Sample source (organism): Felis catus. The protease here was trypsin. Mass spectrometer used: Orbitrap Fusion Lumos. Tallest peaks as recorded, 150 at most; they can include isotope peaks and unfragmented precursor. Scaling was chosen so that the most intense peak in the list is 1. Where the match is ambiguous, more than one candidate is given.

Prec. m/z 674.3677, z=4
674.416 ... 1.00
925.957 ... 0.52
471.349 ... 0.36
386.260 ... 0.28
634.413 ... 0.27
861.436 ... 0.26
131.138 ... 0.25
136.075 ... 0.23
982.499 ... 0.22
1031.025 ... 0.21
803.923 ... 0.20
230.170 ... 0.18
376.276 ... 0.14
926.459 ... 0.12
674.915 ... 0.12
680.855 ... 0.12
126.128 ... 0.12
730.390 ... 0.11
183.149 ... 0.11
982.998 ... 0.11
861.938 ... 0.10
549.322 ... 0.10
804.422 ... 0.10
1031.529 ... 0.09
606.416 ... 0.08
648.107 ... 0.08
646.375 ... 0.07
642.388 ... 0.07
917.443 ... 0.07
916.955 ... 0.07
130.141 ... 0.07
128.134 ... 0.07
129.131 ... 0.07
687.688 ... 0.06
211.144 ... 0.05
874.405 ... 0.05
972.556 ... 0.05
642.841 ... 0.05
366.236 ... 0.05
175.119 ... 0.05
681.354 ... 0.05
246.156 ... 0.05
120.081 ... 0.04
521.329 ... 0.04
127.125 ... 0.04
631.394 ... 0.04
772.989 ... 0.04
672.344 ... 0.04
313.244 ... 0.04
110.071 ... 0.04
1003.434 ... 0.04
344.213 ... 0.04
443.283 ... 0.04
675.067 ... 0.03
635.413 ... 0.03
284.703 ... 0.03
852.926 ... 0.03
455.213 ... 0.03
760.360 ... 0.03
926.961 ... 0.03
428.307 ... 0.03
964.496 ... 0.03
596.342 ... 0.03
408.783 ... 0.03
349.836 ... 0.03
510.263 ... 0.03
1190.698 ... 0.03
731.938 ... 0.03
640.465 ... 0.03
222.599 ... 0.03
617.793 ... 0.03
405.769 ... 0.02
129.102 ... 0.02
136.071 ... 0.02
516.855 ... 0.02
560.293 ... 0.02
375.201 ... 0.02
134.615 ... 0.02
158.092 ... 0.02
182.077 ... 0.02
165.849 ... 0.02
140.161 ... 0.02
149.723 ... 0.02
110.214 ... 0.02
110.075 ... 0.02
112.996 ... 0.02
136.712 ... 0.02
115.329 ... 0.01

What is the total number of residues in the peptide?
18 residues in total.

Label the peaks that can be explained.
175.119  y(1) +R
246.156  y(2) +A
375.201  y(3) +E
760.360  y(6) +QQE
874.405  y(7) +N
680.855  y(9)(2+) +K(tmt)E
730.390  y(10)(2+) +V
803.923  y(11)(2+) +F
861.436  y(12)(2+) +D
925.957  y(13)(2+) +E
982.499  y(14)(2+) +L
1031.025  y(15)(2+) +P
687.688  y(15)(3+)
471.349  b(2) +LK(tmt)
634.413  b(3) +Y
366.236  b(4)(2+) +P
158.092  y(1)-NH3
672.344  y(9)-NH3(2+)
852.926  y(12)-NH3(2+)
916.955  y(13)-H2O(2+)
917.443  y(13)-NH3(2+)
606.416  a(3)
183.149  internal PL-CO
211.144  internal PL
455.213  internal PLED
521.329  internal K(tmt)Y
120.081  Imm-F
136.075  Imm-Y
230.170  tag ion
126.128  reporter
127.125  reporter
128.134  reporter
129.131  reporter
130.141  reporter
131.138  reporter
635.413  b(3) isotope
681.354  y(9)(2+) isotope
804.422  y(11)(2+) isotope
861.938  y(12)(2+) isotope
926.459  y(13)(2+) isotope
926.961  y(13)(2+) 2nd isotope
982.998  y(14)(2+) isotope
1031.529  y(15)(2+) isotope

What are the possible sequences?
LK(tmt)YPLEDFVK(tmt)ENQQEEAR 0.99

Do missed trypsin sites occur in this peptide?
2 missed, following K2 and K10.

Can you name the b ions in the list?
b2, b3 and b4.